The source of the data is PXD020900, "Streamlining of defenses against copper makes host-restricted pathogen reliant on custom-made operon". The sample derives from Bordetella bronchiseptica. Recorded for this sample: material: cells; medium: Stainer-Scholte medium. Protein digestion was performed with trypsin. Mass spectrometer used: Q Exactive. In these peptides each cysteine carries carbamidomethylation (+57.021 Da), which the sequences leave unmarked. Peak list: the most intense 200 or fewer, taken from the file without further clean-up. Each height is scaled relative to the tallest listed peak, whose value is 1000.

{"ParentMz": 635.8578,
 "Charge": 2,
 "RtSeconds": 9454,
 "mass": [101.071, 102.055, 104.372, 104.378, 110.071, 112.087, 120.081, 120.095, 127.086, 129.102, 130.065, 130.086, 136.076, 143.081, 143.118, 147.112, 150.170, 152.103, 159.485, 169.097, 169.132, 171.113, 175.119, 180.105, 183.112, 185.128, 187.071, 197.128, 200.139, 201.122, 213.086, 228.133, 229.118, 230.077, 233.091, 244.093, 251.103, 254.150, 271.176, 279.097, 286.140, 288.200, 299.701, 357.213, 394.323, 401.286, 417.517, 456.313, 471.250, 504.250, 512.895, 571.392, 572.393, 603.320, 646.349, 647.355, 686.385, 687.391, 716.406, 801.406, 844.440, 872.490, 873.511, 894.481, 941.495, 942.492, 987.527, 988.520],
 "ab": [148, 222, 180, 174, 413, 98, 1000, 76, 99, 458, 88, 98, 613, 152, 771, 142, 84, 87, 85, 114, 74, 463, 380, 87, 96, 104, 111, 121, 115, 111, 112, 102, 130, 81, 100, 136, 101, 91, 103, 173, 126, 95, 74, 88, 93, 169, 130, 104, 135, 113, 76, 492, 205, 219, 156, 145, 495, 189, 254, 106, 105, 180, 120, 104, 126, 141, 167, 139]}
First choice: GIIDGVLVNGSAR
Confidence in the match: 0.99
PTMs: none | Elemental formula: C54H95N17O18 | Monoisotopic mass: 1269.7041 Da | Error: -2.4 ppm | Intensity explained: 22% | Bond coverage: 7 of 12 | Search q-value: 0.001 | Order taken from the database: G1-I2, G5-V6, N9-A12
Peak assignments: 143.118 is a2+ | 171.113 is b2+ | 175.119 is y1+ | 716.406 is y7+ | 603.320 is y6+ | 872.490 is y9+ | 987.527 is y10+ | 286.140 is internal IDG | 504.250 is y5+ | 112.087 is imm(R-NH3)